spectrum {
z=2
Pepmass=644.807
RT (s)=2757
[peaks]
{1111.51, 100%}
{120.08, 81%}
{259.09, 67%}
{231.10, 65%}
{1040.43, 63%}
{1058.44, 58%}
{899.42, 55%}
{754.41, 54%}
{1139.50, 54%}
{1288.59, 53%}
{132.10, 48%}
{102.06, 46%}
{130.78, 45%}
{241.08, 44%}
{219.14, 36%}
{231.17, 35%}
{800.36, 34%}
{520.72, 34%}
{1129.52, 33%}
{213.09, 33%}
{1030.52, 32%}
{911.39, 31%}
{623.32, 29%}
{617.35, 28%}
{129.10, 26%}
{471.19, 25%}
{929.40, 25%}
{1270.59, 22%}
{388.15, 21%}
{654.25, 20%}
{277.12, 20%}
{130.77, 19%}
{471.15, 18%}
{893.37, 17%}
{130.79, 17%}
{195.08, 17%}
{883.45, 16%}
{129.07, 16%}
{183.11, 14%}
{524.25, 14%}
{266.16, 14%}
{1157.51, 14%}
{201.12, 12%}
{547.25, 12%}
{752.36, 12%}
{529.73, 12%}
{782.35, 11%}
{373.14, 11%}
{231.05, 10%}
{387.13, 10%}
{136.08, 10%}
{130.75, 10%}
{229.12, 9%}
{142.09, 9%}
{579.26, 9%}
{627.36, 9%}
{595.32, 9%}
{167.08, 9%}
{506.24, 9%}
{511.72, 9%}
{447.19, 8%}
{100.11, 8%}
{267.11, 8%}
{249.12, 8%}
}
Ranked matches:
1) EEFEHKEEVL - very strong, 99%
Modifications: none
Chemical formula: C57H85N13O21
Calculated mass: 1287.5983 Da
Cleavages seen: 8 of 9
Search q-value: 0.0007
Organism: Homo sapiens
Measured neutral mass: 1287.599 Da
Interpreted peaks: y_1+ (132.10) | y_2+ (231.17) | y_5+ (617.35) | y_6+ (754.41) | y_7+ (883.45) | y_8+ (1030.52) | b_2+ (259.09) | b_6+ (800.36) | b_7+ (929.40) | b_8+ (1058.44) | b_8++ (529.73) | b_9+ (1157.51) | b_9++ (579.26) | b_2-H2O+ (241.08) | b_3-H2O+ (388.15) | b_5-H2O+ (654.25) | b_6-H2O+ (782.35) | b_7-H2O+ (911.39) | b_8-H2O+ (1040.43) | b_8-H2O++ (520.72) | b_9-H2O+ (1139.50) | a_1+ (102.06) | a_2+ (231.10) | a_9+ (1129.52) | int(EV-CO) (201.12) | int(EV) (229.12) | int(EF-CO) (249.12) | int(HK) (266.16) | int(EH) (267.11) | int(EF) (277.12) | int(EHKE) (524.25) | imm(F) (120.08)

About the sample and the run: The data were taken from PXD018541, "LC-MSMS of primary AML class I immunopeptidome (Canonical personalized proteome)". Organism of origin: Homo sapiens. Experimental condition: material: leukemic blasts; clinical group: acute myeloid leukemia; extract: MHC class I peptides. The experiment did not involve protease digestion of the sample. Spectra from Q Exactive HF.